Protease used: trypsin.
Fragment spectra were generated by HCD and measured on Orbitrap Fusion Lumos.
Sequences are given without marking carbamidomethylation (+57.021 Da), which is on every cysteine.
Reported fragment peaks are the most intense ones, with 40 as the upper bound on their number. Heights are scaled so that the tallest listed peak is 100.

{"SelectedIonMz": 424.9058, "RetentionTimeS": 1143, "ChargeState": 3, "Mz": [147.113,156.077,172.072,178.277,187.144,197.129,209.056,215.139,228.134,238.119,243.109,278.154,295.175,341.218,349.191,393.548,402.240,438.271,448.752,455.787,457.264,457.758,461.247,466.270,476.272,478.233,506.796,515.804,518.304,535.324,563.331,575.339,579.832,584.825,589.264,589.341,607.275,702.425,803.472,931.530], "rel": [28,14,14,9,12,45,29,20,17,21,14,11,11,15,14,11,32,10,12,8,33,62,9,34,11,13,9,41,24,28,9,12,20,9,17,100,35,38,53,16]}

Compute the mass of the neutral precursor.
In daltons, 1271.696, from (m/z − 1.00728) × 3.

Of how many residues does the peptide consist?
Residues: 12.

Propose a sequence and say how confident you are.
NGAVQTIAQRSK (confidence 0.99)

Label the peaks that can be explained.
| m/z | ion |
|---|---|
| 589.34 | y5 |
| 457.76 | y8-NH3++ |
| 803.47 | y7 |
| 197.13 | TI-H2O internal |
| 515.80 | y9++ |
| 702.43 | y6 |
| 466.27 | y8++ |
| 457.26 | y8-H2O++ |
| 402.24 | y7++ |
| 147.11 | y1 |
| 518.30 | y4 |
| 215.14 | TI internal |
| 579.83 | y11++ |
| 228.13 | VQ internal |
| 931.53 | y8 |
| 243.11 | b3 |
| 172.07 | b2 |
| 187.14 | TI-CO internal |
| 295.18 | y5++ |
| 506.80 | y9-H2O++ |

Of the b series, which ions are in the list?
b2 and b3.